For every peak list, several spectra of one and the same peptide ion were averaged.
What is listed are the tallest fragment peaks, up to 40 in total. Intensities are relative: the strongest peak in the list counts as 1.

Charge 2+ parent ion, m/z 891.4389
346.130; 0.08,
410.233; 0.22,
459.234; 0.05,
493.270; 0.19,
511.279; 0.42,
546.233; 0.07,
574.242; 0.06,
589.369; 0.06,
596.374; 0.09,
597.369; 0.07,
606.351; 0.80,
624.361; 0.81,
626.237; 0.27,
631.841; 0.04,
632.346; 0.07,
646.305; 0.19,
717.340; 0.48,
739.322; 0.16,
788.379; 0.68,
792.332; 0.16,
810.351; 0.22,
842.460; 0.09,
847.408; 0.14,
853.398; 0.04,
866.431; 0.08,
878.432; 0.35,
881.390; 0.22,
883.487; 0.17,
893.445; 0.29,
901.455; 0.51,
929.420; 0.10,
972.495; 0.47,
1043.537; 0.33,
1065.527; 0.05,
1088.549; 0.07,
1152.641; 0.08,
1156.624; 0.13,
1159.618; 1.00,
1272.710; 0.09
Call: FSEFDLAALAADLDQR
Confidence: 0.90
PTMs: none
Formula: C79H120N20O27
Intensity explained: 43%
Peak identities:
788.379  y7
901.455  y8
717.340  y6
972.495  y9
1043.537  y10
626.237  b5
810.351  b7
881.390  b8
646.305  y5
792.332  b7-18
739.322  b6
1156.624  y11
346.130  b3-18
1065.527  b10
853.398  a8

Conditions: Taxonomy: Zea mays. The fragmentation method was CID.